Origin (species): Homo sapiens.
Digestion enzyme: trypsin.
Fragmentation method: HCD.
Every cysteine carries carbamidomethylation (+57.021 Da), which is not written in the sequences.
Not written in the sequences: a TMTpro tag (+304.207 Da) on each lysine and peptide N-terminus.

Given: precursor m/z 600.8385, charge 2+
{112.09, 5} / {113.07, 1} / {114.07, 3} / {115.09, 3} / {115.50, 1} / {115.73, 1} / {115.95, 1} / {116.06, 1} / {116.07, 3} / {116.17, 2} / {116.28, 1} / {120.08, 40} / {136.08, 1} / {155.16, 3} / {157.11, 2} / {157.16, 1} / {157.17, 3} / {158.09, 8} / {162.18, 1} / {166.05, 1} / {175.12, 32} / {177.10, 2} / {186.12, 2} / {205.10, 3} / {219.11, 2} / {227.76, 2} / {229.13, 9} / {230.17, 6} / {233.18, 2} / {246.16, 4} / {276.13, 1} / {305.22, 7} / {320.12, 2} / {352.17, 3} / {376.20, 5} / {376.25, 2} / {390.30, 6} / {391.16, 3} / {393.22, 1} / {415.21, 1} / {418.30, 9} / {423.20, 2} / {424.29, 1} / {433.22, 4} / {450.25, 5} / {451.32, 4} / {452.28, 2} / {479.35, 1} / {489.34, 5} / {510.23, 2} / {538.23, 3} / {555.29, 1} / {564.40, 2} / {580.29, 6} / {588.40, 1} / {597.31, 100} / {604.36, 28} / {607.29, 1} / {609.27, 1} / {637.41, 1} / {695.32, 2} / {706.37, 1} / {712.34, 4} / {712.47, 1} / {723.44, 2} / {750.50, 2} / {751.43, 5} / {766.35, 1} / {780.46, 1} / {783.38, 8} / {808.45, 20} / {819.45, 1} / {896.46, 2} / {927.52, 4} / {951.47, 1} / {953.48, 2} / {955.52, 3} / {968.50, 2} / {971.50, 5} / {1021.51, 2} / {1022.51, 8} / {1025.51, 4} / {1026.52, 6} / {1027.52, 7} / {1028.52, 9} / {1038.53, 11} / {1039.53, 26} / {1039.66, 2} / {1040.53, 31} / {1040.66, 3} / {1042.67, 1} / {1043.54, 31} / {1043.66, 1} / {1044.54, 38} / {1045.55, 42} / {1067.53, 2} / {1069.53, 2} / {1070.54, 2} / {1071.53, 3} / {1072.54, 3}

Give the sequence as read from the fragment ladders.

A precursor at m/z 600.8385 with charge 2+ means a neutral mass of 1199.662 Da.

Beginning at water plus a proton (19.018), read the y ions from the C-terminus:
y1 175.12: +156.10 = R
y2 246.16: +71.04 = A
y3 393.22: +147.06 = F
y4 450.25: +57.03 = G
y5 597.31: +147.06 = F
y6 712.34: +115.03 = D
y7 783.38: +71.04 = A
Beyond the last y ion, up to the whole peptide (MH+): 417.29 = L/I with the terminal +304.21

b ions, from the N-terminus, starting at a proton (1.007):
b1 418.30: +417.29 = L/I with the terminal +304.21
b2 489.34: +71.04 = A
b3 604.36: +115.02 = D
b4 751.43: +147.07 = F
b5 808.45: +57.02 = G
b6 955.52: +147.07 = F
From the final b ion to the whole peptide (MH+ minus water): 227.14 = maybe A + R, or L/I + N, or Q + V; order not shown

The matching sequence is IADFGFAR, which has a calculated mass of 1199.662 Da. The steps do not tell L from I, so the letters chosen there are not shown by the ladders.

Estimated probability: 99%
What each peak is: {"y1": 175.12, "y2": 246.16, "y3": 393.22, "y4": 450.25, "y5": 597.31, "y6": 712.34, "y7": 783.38, "b1": 418.30, "b2": 489.34, "b3": 604.36, "b4": 751.43, "b5": 808.45, "b6": 955.52, "y1-H2O": 157.11, "y1-NH3": 158.09, "y2-NH3": 229.13, "y3-NH3": 376.20, "y4-NH3": 433.22, "y5-NH3": 580.29, "y6-NH3": 695.32, "y7-NH3": 766.35, "a1": 390.30, "a4": 723.44, "a5": 780.46, "a6": 927.52, "internal FG-CO": 177.10, "internal FG": 205.10, "internal FA": 219.11, "internal GFA": 276.13, "internal DFG": 320.12, "internal FGF": 352.17, "internal ADFG": 391.16, "internal FGFA": 423.20, "imm. R-NH3": 112.09, "imm. F": 120.08, "tag ion": 305.22}